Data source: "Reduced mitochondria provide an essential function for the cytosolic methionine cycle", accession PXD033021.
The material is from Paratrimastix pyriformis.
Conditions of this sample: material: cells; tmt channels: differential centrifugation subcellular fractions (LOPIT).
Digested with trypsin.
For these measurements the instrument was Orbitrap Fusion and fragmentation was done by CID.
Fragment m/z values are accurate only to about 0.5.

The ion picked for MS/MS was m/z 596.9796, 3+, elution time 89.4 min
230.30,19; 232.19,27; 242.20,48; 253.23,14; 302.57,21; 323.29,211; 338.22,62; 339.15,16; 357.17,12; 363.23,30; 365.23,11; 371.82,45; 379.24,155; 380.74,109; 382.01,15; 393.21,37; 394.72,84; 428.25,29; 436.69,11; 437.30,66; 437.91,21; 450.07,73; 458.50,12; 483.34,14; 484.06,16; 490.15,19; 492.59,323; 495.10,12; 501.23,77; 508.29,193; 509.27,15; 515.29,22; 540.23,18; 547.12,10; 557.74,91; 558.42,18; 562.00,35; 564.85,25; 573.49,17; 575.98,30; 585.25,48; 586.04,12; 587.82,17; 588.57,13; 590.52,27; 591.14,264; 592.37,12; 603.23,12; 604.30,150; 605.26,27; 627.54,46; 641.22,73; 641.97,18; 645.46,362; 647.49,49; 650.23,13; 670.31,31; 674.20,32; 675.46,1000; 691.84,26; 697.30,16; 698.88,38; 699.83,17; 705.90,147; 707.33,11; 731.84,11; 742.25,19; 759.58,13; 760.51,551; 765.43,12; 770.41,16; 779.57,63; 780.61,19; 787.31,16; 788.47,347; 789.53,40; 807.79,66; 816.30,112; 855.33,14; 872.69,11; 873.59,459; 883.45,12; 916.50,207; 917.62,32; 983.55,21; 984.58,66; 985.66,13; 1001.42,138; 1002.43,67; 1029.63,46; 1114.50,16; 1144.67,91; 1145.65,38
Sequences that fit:
* (tmt)-YGPGAIQIDHEFGR [almost certain]
Modifications: a TMT 6/10/11-plex tag on the N-terminus; Calculated monoisotopic mass: 1787.9158 Da; Precursor mass error: +0.7 ppm; Matched intensity: 74%; Bonds covered: 11 of 13; Source protein: Hydrogenase maturase HydF (M4QSK6); Location: 465-478; Protein's organism: Paratrimastix pyriformis; Observed mass: 1787.917 Da
Explained peaks:
232.19 → y2
379.24 → y3
508.29 → y4
645.46 → y5
323.29 → y5^2
760.51 → y6
380.74 → y6^2
873.59 → y7
437.30 → y7^2
1001.42 → y8
501.23 → y8^2
557.74 → y9^2
670.31 → y12^2
698.88 → y13^2
393.21 → b1
604.30 → b4
675.46 → b5
788.47 → b6
394.72 → b6^2
916.50 → b7
1029.63 → b8
515.29 → b8^2
1144.67 → b9
705.90 → b11^2
779.57 → b12^2
983.55 → y8-H2O
591.14 → precursor-H2O^3
509.27 → y4 iso1
605.26 → b4 iso1
789.53 → b6 iso1
917.62 → b7 iso1
1002.43 → y8 iso1
1145.65 → b9 iso1